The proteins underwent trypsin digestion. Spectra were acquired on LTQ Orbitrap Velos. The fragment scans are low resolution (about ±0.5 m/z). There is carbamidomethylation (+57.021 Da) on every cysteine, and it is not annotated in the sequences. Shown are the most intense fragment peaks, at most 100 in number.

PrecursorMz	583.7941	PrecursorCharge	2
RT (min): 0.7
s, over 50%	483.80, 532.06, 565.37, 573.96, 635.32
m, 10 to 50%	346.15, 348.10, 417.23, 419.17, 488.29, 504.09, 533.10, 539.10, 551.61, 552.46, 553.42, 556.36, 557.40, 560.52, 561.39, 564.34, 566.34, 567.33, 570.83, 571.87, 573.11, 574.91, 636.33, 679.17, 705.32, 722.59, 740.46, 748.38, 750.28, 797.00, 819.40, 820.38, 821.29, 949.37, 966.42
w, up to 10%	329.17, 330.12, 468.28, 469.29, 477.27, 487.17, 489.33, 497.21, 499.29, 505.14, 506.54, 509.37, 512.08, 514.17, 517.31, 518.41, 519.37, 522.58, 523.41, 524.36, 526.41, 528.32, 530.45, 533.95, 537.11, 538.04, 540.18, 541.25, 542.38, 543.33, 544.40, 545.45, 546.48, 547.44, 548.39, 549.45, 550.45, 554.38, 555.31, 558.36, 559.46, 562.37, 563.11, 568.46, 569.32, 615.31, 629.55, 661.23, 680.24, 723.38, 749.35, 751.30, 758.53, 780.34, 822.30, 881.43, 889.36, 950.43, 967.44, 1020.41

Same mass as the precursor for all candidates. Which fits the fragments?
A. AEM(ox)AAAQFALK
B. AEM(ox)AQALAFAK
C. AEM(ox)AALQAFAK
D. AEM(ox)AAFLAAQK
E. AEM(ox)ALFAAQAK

Best fit: E
Ion types: b and y; matched: 9 for A, 11 for B, 10 for C, 13 for D and 17 for E.

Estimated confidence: 99%
Matched peaks: y3-NH3 329.17; b3-H2O 330.12; y3 346.15; b3 348.10; y4 417.23; b4 419.17; y9++ 483.80; y5 488.29; y5 isotope 489.33; b5-H2O 514.17; b5 532.06; b5 isotope 533.10; y10++ 548.39; y6 635.32; y6 isotope 636.33; b6-H2O 661.23; b6 679.17; b6 isotope 680.24; y7 748.38; y7 isotope 749.35; b7 750.28; b7 isotope 751.30; y8 819.40; y8 isotope 820.38; b8 821.29; b8 isotope 822.30; b9 949.37; b9 isotope 950.43; y9 966.42; y9 isotope 967.44; b10 1020.41